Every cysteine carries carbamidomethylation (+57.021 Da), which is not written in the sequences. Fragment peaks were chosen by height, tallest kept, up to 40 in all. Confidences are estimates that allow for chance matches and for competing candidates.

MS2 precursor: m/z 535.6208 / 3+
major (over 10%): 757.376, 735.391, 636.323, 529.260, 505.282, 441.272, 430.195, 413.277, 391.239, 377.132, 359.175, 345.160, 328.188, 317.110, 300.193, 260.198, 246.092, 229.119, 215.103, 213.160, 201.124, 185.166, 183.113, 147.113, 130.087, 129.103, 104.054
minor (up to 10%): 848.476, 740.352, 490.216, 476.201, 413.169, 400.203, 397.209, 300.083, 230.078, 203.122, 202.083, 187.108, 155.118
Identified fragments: 147.113 -> y(1); 260.198 -> y(2); 391.239 -> y(3); 505.282 -> y(4); 636.323 -> y(5); 735.391 -> y(6); 848.476 -> y(7); 229.119 -> b(2); 328.188 -> b(3); 441.272 -> b(4); 757.376 -> b(7); 129.103 -> y(1)-18; 130.087 -> y(1)-17; 740.352 -> b(7)-17; 201.124 -> a(2); 300.193 -> a(3); 413.277 -> a(4); 185.166 -> internal-VL-28; 187.108 -> internal-DV-28; 202.083 -> internal-SN; 213.160 -> internal-VL; 215.103 -> internal-DV; 230.078 -> internal-ND; 246.092 -> internal-MN; 317.110 -> internal-SND; 345.160 -> internal-VMN; 359.175 -> internal-NML; 377.132 -> internal-MNM; 430.195 -> internal-LSND; 476.201 -> internal-VMNM; 490.216 -> internal-MNML; 104.054 -> immonium M
Leading candidate: LDVLSNDLVMNMLK
Chance of being right: 99%
Formula: C69H121N17O22S2
Cleavages seen: 10 of 13
Taxon: Homo sapiens
Order taken from the database: L1-D2, S5-D7

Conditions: The sample analysed here came from Homo sapiens. Recorded for this sample: method: Q Exactive, LC-MS/MS. Digestion: trypsin. The spectra were recorded with HCD fragmentation.